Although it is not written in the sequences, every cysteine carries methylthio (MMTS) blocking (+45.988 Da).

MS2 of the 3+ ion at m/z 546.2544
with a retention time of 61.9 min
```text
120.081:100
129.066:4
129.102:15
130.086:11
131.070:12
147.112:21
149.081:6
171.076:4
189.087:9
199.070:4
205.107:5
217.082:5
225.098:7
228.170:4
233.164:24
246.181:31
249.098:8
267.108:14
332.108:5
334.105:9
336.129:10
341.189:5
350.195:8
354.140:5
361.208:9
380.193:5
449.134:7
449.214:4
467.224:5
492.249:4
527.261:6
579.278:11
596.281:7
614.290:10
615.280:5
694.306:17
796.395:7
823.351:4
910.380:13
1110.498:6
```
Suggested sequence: FLEHSISEDSMDVK [firm, 99%]
Modifications: none
Chemical formula: C70H109N17O26S
Calculated monoisotopic mass: 1635.7450 Da
Intensity explained: 89%
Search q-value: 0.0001
Residues whose order the peaks leave open: F1-H4
Assignments:
```text
120.081:100 imm. F
129.066:4 n/a
129.102:15 y1-H2O
130.086:11 y1-NH3
131.070:12 n/a
147.112:21 y1
149.081:6 n/a
171.076:4 n/a
189.087:9 SE-CO internal
199.070:4 SE-H2O internal
205.107:5 n/a
217.082:5 SE internal
225.098:7 HS internal
228.170:4 y2-H2O
233.164:24 a2
246.181:31 y2
249.098:8 EH-H2O internal
267.108:14 EH internal
332.108:5 SED internal
334.105:9 DSM internal
336.129:10 EHS-H2O internal
341.189:5 n/a
350.195:8 n/a
354.140:5 EHS internal
361.208:9 y3
380.193:5 LEH internal
449.134:7 DSMD internal
449.214:4 n/a
467.224:5 LEHS internal
492.249:4 y4
527.261:6 b4
579.278:11 y5
596.281:7 b5-H2O
614.290:10 b5
615.280:5 y11-H2O^2
694.306:17 y6
796.395:7 b7-H2O
823.351:4 y7
910.380:13 y8
1110.498:6 y10
```

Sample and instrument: Biological source: Marchantia polymorpha. Enzyme: trypsin. Fragment spectra were generated by HCD and measured on Orbitrap Exploris 480.